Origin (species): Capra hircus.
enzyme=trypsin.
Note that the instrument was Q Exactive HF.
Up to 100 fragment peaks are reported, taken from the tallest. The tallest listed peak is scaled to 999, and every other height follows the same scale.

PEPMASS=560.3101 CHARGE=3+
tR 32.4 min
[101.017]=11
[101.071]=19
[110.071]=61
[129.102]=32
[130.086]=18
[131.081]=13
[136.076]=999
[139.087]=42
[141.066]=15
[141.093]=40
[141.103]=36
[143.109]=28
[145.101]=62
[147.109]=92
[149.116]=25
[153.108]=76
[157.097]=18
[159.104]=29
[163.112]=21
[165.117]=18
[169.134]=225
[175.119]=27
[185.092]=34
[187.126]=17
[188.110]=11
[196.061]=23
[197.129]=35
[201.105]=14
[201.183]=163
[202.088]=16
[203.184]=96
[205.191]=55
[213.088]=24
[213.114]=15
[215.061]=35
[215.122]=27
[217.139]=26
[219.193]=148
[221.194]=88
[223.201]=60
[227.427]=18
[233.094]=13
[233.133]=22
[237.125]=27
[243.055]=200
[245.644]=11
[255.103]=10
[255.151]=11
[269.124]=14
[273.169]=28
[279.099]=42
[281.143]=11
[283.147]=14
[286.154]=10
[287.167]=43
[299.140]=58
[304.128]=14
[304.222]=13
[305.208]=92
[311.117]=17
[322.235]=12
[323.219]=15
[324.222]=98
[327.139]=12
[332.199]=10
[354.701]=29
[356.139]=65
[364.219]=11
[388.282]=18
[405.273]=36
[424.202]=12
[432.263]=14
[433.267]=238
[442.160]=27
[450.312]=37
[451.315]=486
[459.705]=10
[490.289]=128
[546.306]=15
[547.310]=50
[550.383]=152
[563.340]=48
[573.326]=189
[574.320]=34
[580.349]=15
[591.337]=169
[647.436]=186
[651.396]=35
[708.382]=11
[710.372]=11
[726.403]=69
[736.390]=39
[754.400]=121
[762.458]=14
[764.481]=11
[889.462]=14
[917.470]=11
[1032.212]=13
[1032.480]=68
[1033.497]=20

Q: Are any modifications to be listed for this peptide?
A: Yes, modified as follows: an iTRAQ 8-plex tag on the N-terminus and an iTRAQ 8-plex tag on K9.

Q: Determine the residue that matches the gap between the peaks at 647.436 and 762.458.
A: Subtraction gives 115.022, which matches the residue mass of aspartate (D) (115.027).

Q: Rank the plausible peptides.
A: [iTRAQ8plex]-QGTYYDPVK[iTRAQ8plex]
Confidence: firm

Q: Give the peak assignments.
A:
* 451.315 = y1
* 550.383 = y2
* 647.436 = y3
* 324.222 = y3²⁺
* 762.458 = y4
* 433.267 = b1
* 490.289 = b2
* 591.337 = b3
* 754.400 = b4
* 917.470 = b5
* 1032.480 = b6
* 573.326 = b3-H2O
* 736.390 = b4-H2O
* 405.273 = a1
* 563.340 = a3
* 726.403 = a4
* 889.462 = a5
* 169.134 = internal-PV-CO
* 197.129 = internal-PV
* 442.160 = internal-YYD
* 101.071 = Q immonium
* 136.076 = Y immonium
* 305.208 = tag ion